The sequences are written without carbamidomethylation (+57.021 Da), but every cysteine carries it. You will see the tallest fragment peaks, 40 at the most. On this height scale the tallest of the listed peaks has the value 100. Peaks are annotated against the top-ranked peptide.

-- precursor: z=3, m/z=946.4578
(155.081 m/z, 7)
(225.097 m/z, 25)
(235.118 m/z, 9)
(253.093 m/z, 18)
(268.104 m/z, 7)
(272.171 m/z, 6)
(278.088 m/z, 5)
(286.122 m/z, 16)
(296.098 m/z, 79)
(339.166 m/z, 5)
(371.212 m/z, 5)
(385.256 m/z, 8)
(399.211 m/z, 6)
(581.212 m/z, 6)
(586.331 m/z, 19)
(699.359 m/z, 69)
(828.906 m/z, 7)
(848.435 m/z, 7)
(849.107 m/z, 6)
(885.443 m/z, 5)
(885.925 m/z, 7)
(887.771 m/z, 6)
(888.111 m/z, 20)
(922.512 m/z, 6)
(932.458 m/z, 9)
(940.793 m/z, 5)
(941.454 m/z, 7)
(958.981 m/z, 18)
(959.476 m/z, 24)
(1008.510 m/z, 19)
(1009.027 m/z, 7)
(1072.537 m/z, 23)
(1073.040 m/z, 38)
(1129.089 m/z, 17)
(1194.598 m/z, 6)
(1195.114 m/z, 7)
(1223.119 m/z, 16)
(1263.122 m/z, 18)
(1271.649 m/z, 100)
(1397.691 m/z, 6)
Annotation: 155.081 = internal PG, 235.118 = internal HP, 268.104 = a2+, 272.171 = y2+, 278.088 = b2-H2O+, 286.122 = internal PGM, 296.098 = b2+, 385.256 = y3+, 581.212 = b5+, 699.359 = y12++, 828.906 = y15++, 885.443 = y16++, 940.793 = precursor-NH3+++, 958.981 = y17++, 959.476 = y17++ iso1, 1008.510 = y18++, 1072.537 = y19++, 1073.040 = y19++ iso1, 1129.089 = y20++, 1194.598 = y21++, 1223.119 = y22++, 1263.122 = y23-NH3++, 1271.649 = y23++, 1397.691 = y12+
Top candidate: [Carbamyl]-DHPGMIQVFLGSDGVRDVENNELPR
Match confidence: moderate
Measured neutral mass: 2836.352 Da

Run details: Species of origin: Arabidopsis thaliana. Experimental condition: material: seedlings; genotype: expressing LTi6b-GFP; treatment: control bait LTi6b-GFP; time: 10 days old; extract: GFP-Trap immunoprecipitation, on-bead trypsin digest. Enzymatic digestion was performed using trypsin. These are HCD spectra acquired on Q Exactive.